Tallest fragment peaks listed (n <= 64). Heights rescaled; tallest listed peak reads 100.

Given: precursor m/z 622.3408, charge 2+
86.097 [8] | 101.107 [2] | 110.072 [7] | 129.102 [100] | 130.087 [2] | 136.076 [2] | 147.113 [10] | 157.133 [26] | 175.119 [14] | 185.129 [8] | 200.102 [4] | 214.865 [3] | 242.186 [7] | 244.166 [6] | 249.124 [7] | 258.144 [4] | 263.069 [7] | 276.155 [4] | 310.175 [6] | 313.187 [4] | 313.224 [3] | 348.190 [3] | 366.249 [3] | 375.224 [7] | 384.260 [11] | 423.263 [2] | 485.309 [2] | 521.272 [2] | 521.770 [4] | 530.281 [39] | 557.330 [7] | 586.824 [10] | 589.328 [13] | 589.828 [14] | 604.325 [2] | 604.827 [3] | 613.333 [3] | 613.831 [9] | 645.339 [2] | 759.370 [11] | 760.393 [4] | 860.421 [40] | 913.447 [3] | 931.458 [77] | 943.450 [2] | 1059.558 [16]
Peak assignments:
m/z 86.097: imm L/I
m/z 101.107: imm K
m/z 157.133: a2
m/z 175.119: y1
m/z 185.129: b2
m/z 242.186: internal LK
m/z 313.224: b3
m/z 348.190: b7-H2O²⁺
m/z 366.249: b4-H2O
m/z 384.260: b4
m/z 485.309: b5
m/z 521.272: y9-H2O²⁺
m/z 521.770: y9-NH3²⁺
m/z 530.281: y9²⁺
m/z 586.824: y10²⁺
m/z 613.333: parent-H2O²⁺
m/z 613.831: parent-NH3²⁺
m/z 645.339: y5
m/z 759.370: y6
m/z 860.421: y7
m/z 913.447: y8-H2O
m/z 931.458: y8
m/z 1059.558: y9
Candidate: ALKATNNNLER
Confidence: 99%
Theoretical neutral mass: 1242.6680 Da | Precursor mass error: -0.8 ppm | Share of listed intensity explained: 58% | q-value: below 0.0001 | Observed mass: 1242.667 Da | Order taken from the database: N7-E10

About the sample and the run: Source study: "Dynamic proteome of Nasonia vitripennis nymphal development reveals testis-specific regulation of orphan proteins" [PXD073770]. The biological source of the sample is Nasonia vitripennis. The sample was digested using trypsin. The instrument in this experiment was Q Exactive HF.